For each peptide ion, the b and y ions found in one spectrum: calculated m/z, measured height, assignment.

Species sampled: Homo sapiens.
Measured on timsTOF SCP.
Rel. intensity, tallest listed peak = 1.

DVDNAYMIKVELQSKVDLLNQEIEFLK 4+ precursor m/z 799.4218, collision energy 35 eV
mz 330.130 abund 0.43 "b3"
mz 510.772 abund 1.00 "y8(2+)"
mz 515.210 abund 0.46 "b5"
mz 536.308 abund 0.53 "y4"
mz 575.284 abund 0.74 "b10(2+)"
mz 649.392 abund 0.39 "y5"
mz 678.273 abund 0.31 "b6"
mz 778.435 abund 0.53 "y6"
mz 902.496 abund 0.76 "y15(2+)"
mz 906.493 abund 0.44 "y7"
mz 959.038 abund 0.57 "y16(2+)"
mz 1020.536 abund 0.22 "y8"
mz 1031.530 abund 0.45 "b18(2+)"
mz 1073.094 abund 0.55 "y18(2+)"
mz 1361.731 abund 0.08 "y11"

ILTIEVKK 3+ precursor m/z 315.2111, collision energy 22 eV
mz 275.208 abund 0.85 "y2"
mz 374.276 abund 1.00 "y3"
mz 503.319 abund 0.89 "y4"
mz 616.403 abund 0.48 "y5"
mz 717.451 abund 0.39 "y6"

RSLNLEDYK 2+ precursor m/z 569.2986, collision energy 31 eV
mz 310.176 abund 1.00 "y2"
mz 357.224 abund 0.61 "b3"
mz 425.203 abund 0.61 "y3"
mz 471.267 abund 0.45 "b4"
mz 554.246 abund 0.57 "y4"
mz 584.351 abund 0.96 "b5"
mz 667.330 abund 0.60 "y5"
mz 713.394 abund 0.50 "b6"
mz 781.373 abund 0.57 "y6"
mz 828.421 abund 0.53 "b7"
mz 991.484 abund 0.19 "b8"

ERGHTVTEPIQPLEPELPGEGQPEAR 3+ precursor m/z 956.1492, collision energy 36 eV
mz 455.723 abund 0.06 "b8(2+)"
mz 470.728 abund 0.50 "y9(2+)"
mz 472.251 abund 0.29 "y4"
mz 527.270 abund 0.57 "y10(2+)"
mz 624.820 abund 0.42 "b11(2+)"
mz 640.318 abund 0.46 "y12(2+)"
mz 673.347 abund 1.00 "b12(2+)"
mz 680.347 abund 0.36 "b6"
mz 729.889 abund 0.69 "b13(2+)"
mz 794.410 abund 0.35 "b14(2+)"
mz 843.396 abund 0.43 "y8"
mz 873.936 abund 0.55 "y16(2+)"
mz 910.438 abund 0.43 "b8"
mz 940.448 abund 0.48 "y9"
mz 964.000 abund 0.48 "b17(2+)"
mz 979.005 abund 0.42 "y18(2+)"
mz 1248.633 abund 0.20 "b11"
mz 1279.628 abund 0.29 "y12"

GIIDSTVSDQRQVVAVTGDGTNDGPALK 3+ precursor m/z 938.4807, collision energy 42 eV
mz 284.197 abund 0.46 "b3"
mz 399.224 abund 0.49 "b4"
mz 485.308 abund 0.97 "y5"
mz 486.256 abund 0.69 "b5"
mz 494.241 abund 0.67 "y10(2+)"
mz 573.275 abund 0.69 "y12(2+)"
mz 587.304 abund 0.69 "b6"
mz 600.335 abund 0.54 "y6"
mz 650.828 abund 0.35 "b12(2+)"
mz 658.328 abund 0.38 "y14(2+)"
mz 686.372 abund 0.70 "b7"
mz 700.362 abund 0.79 "b13(2+)"
mz 707.862 abund 0.37 "y15(2+)"
mz 714.378 abund 0.31 "y7"
mz 749.897 abund 0.49 "b14(2+)"
mz 773.404 abund 0.92 "b8"
mz 785.415 abund 1.00 "b15(2+)"
mz 815.426 abund 0.33 "y8"
mz 834.949 abund 0.48 "b16(2+)"
mz 872.447 abund 0.30 "y9"
mz 885.473 abund 0.34 "b17(2+)"
mz 963.506 abund 0.42 "y19(2+)"
mz 987.474 abund 0.15 "y10"
mz 1000.008 abund 0.54 "b20(2+)"
mz 1044.496 abund 0.40 "y11"
mz 1064.535 abund 0.52 "y21(2+)"
mz 1114.069 abund 0.57 "y22(2+)"
mz 1145.543 abund 0.28 "y12"
mz 1244.612 abund 0.44 "y13"
mz 1265.623 abund 0.25 "y25(2+)"
mz 1315.649 abund 0.49 "y14"

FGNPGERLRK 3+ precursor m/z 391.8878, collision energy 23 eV
mz 286.703 abund 0.64 "y4(2+)"
mz 379.735 abund 0.80 "y6(2+)"
mz 416.298 abund 0.16 "y3"
mz 428.262 abund 0.83 "y7(2+)"
mz 485.283 abund 0.67 "y8(2+)"
mz 513.794 abund 1.00 "y9(2+)"
mz 514.275 abund 0.12 "b9(2+)"

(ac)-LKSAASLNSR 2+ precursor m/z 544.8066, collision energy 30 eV
mz 284.197 abund 0.30 "b2"
mz 371.229 abund 0.42 "b3"
mz 376.194 abund 0.43 "y3"
mz 442.266 abund 0.28 "b4"
mz 489.278 abund 0.27 "y4"
mz 513.303 abund 0.31 "b5"
mz 576.310 abund 0.37 "y5"
mz 647.347 abund 0.78 "y6"
mz 718.384 abund 0.26 "y7"
mz 805.416 abund 1.00 "y8"
mz 933.511 abund 0.29 "y9"

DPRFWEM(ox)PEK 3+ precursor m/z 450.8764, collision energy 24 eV
mz 369.188 abund 0.73 "b3"
mz 373.208 abund 0.71 "y3"
mz 516.257 abund 0.95 "b4"
mz 520.244 abund 0.53 "y4"
mz 618.298 abund 1.00 "y9(2+)"
mz 649.286 abund 0.79 "y5"
mz 702.336 abund 0.60 "b5"
mz 831.378 abund 0.35 "b6"

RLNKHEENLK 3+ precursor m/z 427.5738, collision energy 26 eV
mz 270.192 abund 0.48 "b2"
mz 385.196 abund 1.00 "y6(2+)"
mz 449.243 abund 0.92 "y7(2+)"
mz 454.241 abund 0.69 "b7(2+)"
mz 503.282 abund 0.13 "y4"
mz 511.262 abund 0.60 "b8(2+)"
mz 512.330 abund 0.55 "b4"
mz 567.804 abund 0.56 "b9(2+)"
mz 632.325 abund 0.77 "y5"
mz 649.389 abund 0.13 "b5"
mz 769.384 abund 0.49 "y6"
mz 1021.517 abund 0.46 "b8"

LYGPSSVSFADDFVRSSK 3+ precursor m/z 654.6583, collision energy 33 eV
mz 277.155 abund 1.00 "b2"
mz 321.177 abund 0.34 "y3"
mz 334.176 abund 0.30 "b3"
mz 362.211 abund 0.90 "y6(2+)"
mz 477.278 abund 0.50 "y4"
mz 586.291 abund 0.48 "y10(2+)"
mz 704.361 abund 0.51 "b7"
mz 722.857 abund 0.69 "y13(2+)"
mz 723.415 abund 0.50 "y6"
mz 766.373 abund 0.33 "y14(2+)"
mz 814.899 abund 0.46 "y15(2+)"
mz 838.442 abund 0.38 "y7"
mz 843.410 abund 0.53 "y16(2+)"
mz 924.942 abund 0.63 "y17(2+)"
mz 938.462 abund 0.29 "b9"
mz 953.469 abund 0.34 "y8"
mz 1171.574 abund 0.11 "y10"
mz 1258.606 abund 0.18 "y11"
mz 1357.675 abund 0.58 "y12"

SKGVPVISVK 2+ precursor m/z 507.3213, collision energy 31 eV
mz 216.134 abund 0.29 "b2"
mz 246.181 abund 0.32 "y2"
mz 273.156 abund 0.29 "b3"
mz 333.213 abund 0.33 "y3"
mz 372.224 abund 0.31 "b4"
mz 446.297 abund 0.35 "y4"
mz 469.277 abund 0.16 "b5"
mz 545.366 abund 0.28 "y5"
mz 568.345 abund 0.13 "b6"
mz 642.419 abund 1.00 "y6"
mz 741.487 abund 0.28 "y7"
mz 798.508 abund 0.25 "y8"
mz 867.530 abund 0.33 "b9"